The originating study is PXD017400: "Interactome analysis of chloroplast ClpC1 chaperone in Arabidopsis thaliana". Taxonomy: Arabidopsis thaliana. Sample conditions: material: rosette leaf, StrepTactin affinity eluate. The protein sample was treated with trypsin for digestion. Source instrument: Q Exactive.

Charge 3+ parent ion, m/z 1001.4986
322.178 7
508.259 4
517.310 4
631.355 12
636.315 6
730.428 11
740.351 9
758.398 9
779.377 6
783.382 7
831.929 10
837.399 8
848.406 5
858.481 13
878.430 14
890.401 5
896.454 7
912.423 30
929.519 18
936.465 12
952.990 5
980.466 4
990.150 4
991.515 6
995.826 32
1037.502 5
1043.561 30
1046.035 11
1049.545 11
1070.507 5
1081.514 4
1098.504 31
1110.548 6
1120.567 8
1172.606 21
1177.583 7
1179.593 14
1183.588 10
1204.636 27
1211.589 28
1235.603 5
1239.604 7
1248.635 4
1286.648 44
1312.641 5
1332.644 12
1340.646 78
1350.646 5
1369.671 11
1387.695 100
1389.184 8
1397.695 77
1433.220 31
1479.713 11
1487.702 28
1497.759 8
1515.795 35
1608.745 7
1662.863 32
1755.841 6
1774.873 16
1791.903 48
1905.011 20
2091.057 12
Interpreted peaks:
m/z 508.259: b5
m/z 517.310: y5
m/z 631.355: y6
m/z 636.315: b6
m/z 730.428: y7
m/z 758.398: y14^2+
m/z 783.382: b7
m/z 831.929: y15^2+
m/z 858.481: y8
m/z 896.454: y16^2+
m/z 912.423: b8
m/z 929.519: y9
m/z 952.990: y17^2+
m/z 980.466: b16^2+
m/z 995.826: p-NH3^3+
m/z 1037.502: b17^2+
m/z 1043.561: y10
m/z 1046.035: y18^2+
m/z 1070.507: a9
m/z 1098.504: b9
m/z 1110.548: y19^2+
m/z 1172.606: y11
m/z 1177.583: b20-H2O^2+
m/z 1183.588: a10
m/z 1211.589: b10
m/z 1239.604: y21-NH3^2+
m/z 1286.648: y12
m/z 1312.641: y22^2+
m/z 1332.644: y23-NH3^2+
m/z 1340.646: b11
m/z 1350.646: b23^2+
m/z 1369.671: y13-H2O
m/z 1387.695: y13
m/z 1389.184: y24-NH3^2+
m/z 1397.695: y24^2+
m/z 1433.220: y25^2+
m/z 1487.702: b12
m/z 1515.795: y14
m/z 1662.863: y15
m/z 1774.873: y16-NH3
m/z 1791.903: y16
m/z 1905.011: y17
m/z 2091.057: y18
Best candidate: HAIGEQFEWIEFKTNENAQVNTLAGR (confidence 99%)
Elemental formula: C133H200N38O42
Theoretical neutral mass: 3001.4682 Da
Explained intensity: 83%
Cleavages seen: 21 of 25
From protein: 12S seed storage protein CRB (CRB, P15456)
Position in protein: 382-407
Taxon: Arabidopsis thaliana
Observed mass: 3001.474 Da